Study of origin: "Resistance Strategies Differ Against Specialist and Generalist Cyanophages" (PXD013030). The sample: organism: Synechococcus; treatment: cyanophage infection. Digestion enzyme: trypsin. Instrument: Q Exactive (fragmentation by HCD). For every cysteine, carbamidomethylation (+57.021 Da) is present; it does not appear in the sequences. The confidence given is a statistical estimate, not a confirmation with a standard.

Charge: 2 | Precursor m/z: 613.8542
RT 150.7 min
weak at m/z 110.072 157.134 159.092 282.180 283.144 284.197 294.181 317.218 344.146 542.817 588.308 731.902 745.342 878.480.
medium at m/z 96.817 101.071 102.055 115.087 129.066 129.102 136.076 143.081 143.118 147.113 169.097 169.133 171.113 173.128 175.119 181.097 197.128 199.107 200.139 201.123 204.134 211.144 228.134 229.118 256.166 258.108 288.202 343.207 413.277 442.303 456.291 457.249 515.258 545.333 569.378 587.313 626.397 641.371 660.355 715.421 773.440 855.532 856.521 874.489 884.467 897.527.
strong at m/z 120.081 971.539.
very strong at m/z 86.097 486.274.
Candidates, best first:
- AALPTIN(+0.98)DLIGK | 98%
Chemical formula: C55H95N13O18; Error: +1.7 ppm; Backbone bonds with an ion: 9 of 11; Measured neutral mass: 1225.694 Da
Assigned peaks: 147.11: y1; 204.13: y2; 317.22: y3; 545.33: y5; 660.36: y6; 773.44: y7; 874.49: y8; 971.54: y9; 486.27: y9++; 542.82: y10++; 143.08: b2; 256.17: b3; 129.10: y1-H2O; 413.28: y4-NH3; 115.09: a2; 143.12: int. IG-CO; 171.11: int. IG; 181.10: int. PT-H2O; 199.11: int. PT; 201.12: int. IN(+0.98)-CO; 211.14: int. LP; 229.12: int. IN(+0.98); 282.18: int. ALP; 284.20: int. LIG; 344.15: int. IN(+0.98)D; 86.10: immonium L/I